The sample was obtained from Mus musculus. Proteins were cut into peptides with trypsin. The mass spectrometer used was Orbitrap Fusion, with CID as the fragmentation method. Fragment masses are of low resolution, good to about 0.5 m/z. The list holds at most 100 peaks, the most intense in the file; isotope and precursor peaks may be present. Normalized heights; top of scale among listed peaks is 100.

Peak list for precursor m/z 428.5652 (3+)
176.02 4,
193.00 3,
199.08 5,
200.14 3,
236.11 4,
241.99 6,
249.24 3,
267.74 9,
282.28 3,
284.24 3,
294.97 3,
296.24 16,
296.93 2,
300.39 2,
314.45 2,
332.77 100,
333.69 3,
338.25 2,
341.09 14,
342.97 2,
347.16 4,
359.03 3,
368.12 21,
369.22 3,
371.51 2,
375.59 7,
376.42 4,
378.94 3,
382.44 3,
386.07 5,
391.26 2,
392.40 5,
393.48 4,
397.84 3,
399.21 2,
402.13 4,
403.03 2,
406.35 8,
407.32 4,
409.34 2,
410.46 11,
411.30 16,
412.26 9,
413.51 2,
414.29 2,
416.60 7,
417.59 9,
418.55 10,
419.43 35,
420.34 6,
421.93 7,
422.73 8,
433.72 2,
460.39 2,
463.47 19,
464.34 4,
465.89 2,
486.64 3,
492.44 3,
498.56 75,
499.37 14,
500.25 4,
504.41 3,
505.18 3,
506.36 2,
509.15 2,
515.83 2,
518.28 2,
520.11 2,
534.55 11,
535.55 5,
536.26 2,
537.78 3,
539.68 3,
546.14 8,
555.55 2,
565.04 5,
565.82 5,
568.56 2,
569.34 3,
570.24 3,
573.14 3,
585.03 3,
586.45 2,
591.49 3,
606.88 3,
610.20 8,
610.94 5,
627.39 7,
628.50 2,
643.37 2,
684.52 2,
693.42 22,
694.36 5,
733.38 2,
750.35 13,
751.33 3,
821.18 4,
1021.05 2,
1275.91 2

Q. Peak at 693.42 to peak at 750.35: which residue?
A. Measured gap 56.93 versus residue mass 57.02: a match to glycine (G).

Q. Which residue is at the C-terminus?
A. K, that is, lysine.

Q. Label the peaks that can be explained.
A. 267.74 (b5++), 296.24 (b6++), 411.30 (y8++), 422.73 (precursor-H2O+++), 463.47 (b4+), 464.34 (b4+ 13C), 534.55 (b5+), 591.49 (b6+), 693.42 (y6+), 694.36 (y6+ 13C), 750.35 (y7+), 751.33 (y7+ 13C)

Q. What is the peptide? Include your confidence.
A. AYDIAGSTK(+8.01)DVK(+8.01) (prob. 0.99)

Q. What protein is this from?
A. DNA topoisomerase 2-alpha (Top2a, Q01320), residues 242 to 253.

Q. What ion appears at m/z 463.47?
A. m/z 463.47, ion b4+, the first 4 residues (AYDI), charge 1+.